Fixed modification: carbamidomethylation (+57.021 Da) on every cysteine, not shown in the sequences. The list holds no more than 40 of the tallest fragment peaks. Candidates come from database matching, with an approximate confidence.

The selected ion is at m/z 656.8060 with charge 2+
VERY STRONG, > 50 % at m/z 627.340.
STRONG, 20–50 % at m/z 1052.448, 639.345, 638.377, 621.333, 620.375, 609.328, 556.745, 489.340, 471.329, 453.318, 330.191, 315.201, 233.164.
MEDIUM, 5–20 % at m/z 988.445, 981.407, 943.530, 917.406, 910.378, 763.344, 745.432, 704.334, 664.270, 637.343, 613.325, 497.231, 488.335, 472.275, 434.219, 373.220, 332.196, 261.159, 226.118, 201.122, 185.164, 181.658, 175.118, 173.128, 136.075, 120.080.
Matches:
1. IFAAM(+15.99)VDDCVR (confidence 99%)
Cleavages seen: 7 of 10
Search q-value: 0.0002
Source protein: Mycofactocin precursor peptide peptidase (mftE, P9WP59)
Protein positions: 227-237
Measured neutral mass: 1311.597 Da
Marked peaks: [(175.12, "y1"), (434.22, "y3"), (664.27, "y5"), (763.34, "y6"), (910.38, "y7"), (981.41, "y8"), (1052.45, "y9"), (261.16, "b2"), (332.20, "b3"), (917.41, "y8-CH4SO"), (988.45, "y9-CH4SO"), (233.16, "a2"), (120.08, "Imm-F")]

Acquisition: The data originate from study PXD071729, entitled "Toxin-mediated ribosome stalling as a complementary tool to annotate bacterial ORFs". The biological source of the sample is Mycobacterium tuberculosis H37Rv. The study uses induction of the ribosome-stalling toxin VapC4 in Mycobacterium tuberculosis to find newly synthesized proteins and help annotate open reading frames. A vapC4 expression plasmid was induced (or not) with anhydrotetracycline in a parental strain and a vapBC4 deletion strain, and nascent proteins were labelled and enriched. The peptides result from digestion with trypsin. These spectra were measured on Orbitrap Eclipse.